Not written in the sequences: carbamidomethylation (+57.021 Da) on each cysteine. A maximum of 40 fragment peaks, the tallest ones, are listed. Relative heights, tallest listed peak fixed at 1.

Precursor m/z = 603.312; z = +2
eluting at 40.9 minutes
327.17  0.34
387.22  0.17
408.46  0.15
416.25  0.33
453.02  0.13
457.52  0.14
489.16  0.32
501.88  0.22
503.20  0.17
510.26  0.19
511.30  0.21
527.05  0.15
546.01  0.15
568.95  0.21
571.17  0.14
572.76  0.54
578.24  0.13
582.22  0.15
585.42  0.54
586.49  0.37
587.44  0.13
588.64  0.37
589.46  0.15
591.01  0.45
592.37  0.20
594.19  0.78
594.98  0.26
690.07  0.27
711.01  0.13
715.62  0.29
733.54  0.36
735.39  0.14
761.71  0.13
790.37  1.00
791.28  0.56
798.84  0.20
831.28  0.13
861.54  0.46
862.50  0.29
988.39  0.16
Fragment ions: 733.54 [y7], 790.37 [y8], 861.54 [y9], 510.26 [y11 2+], 546.01 [y12 2+], 416.25 [b5], 988.39 [b11], 327.17 [b4-H2O], 594.19 [prec-H2O 2+], 791.28 [y8 isotope], 862.50 [y9 isotope]
Putative peptide: DASAAGSDSLLAK [0.99]
Modified residues: none
Chemical formula: C49H84N14O21
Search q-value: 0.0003
Precursor neutral mass: 1204.609 Da

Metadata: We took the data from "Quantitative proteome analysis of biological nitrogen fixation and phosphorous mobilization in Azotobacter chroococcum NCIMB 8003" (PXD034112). Recorded for this sample: organism: Azotobacter chroococcum; strain: NCIMB 8003; material: cells. Digest: trypsin. Instrument and fragmentation method: Orbitrap Fusion, CID. Fragments were measured at unit resolution, so match them within 0.5 m/z.